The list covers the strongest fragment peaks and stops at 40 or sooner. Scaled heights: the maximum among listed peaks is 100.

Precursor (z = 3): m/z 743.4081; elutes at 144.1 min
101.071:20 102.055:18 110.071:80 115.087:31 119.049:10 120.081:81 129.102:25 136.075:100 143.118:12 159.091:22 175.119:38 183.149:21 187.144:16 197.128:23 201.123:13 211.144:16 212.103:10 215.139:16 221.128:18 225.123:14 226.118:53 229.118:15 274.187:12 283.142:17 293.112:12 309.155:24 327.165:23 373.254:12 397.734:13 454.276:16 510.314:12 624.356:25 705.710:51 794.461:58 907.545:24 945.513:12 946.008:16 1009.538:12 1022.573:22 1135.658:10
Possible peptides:
1) IPQTLTFYELDLGLNHVVR, almost certain, 99%
PTMs: none
Elemental formula: C103H162N26O29
Theoretical neutral mass: 2227.2001 Da
Precursor error: +1.1 ppm
Matched intensity: 84%
Backbone bonds with an ion: 12 of 18
From protein: Bm4766 (bma-teg-4, A0A0J9Y9F1)
Location: 205-223
Protein's organism: Brugia malayi
Order not fixed by the main ion series: T4-E9, G13-L14
Peak assignments: imm. Y at 136.075, imm. F at 120.081, imm. H at 110.071, y7+ at 794.461, int PQ at 226.118, y18+++ at 705.710, y1+ at 175.119, y5+ at 624.356, y8+ at 907.545, int PQT-H2O at 309.155, int PQT at 327.165, int TL-H2O at 197.128, y9+ at 1022.573, a2+ at 183.149, imm. Q at 101.071, imm. E at 102.055, y8++ at 454.276, y16++ M+1 at 946.008, int TL at 215.139, int TL-CO at 187.144, b2+ at 211.144, int LD at 229.118, int LD-CO at 201.123, y7++ at 397.734, y2+ at 274.187, y17++ at 1009.538, int YE at 293.112, y16++ at 945.513, y3+ at 373.254, y4+ at 510.314, y10+ at 1135.658

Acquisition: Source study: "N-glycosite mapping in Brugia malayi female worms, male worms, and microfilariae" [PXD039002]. The sample originates from Brugia malayi. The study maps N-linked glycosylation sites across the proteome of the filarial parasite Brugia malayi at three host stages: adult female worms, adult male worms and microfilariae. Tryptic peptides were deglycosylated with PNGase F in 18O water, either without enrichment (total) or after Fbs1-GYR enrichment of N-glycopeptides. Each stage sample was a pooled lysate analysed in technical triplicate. Sample details: material: microfilariae; time: microfilariae; treatment: PNGase F deglycosylation in 18O water; extract: total tryptic peptides (no enrichment). The peptides result from digestion with trypsin. Acquired on Q Exactive with HCD.